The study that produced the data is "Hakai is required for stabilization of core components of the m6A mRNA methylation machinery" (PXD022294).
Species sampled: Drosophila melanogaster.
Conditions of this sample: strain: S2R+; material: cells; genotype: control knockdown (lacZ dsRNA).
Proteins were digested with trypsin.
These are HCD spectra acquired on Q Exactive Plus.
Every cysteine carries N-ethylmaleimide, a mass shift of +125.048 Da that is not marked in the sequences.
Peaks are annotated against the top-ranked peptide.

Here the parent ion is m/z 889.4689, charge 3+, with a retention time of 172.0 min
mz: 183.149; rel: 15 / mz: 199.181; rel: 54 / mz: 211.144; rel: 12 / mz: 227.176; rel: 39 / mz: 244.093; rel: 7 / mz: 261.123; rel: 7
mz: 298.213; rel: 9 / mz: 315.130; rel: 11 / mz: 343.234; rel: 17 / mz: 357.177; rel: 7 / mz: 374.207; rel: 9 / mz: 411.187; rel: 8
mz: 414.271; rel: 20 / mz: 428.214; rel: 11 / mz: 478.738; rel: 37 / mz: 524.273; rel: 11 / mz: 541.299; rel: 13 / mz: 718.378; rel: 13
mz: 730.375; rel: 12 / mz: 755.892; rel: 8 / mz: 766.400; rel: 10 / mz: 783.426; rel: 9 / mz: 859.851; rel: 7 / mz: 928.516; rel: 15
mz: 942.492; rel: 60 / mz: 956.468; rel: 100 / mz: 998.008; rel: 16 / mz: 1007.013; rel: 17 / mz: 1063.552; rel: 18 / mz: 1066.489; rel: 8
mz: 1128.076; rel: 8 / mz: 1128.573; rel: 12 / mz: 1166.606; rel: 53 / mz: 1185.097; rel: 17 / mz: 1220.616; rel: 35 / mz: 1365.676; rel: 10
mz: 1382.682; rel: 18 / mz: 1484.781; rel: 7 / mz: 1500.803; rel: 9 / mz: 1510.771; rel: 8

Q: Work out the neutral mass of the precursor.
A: 2665.385 Da; that is (m/z − 1.00728) times 3.

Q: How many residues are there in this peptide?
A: It has 24 residues.

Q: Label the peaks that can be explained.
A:
343.234,y3
414.271,y4
730.375,y7
956.468,y9
478.738,y9²⁺
1166.606,y11
1382.682,y13
1510.771,y14
755.892,y14²⁺
942.492,y17²⁺
1007.013,y18²⁺
1063.552,y19²⁺
1128.076,y20²⁺
1185.097,y21²⁺
1220.616,y22²⁺
227.176,b2
298.213,b3
541.299,b5
783.426,b7
1500.803,b13
357.177,y7-NH3²⁺
998.008,y18-H2O²⁺
524.273,b5-NH3
766.400,b7-NH3
199.181,a2
183.149,internal-PI-CO
211.144,internal-PI
244.093,internal-NE
261.123,internal-PY
315.130,internal-ANE
374.207,internal-PYI
428.214,internal-LANE
718.378,internal-PYIKSE
1128.573,y20²⁺ isotope

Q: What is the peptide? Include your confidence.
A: LLANELEPYIKSEPIPESNDAPVK (confidence 99%)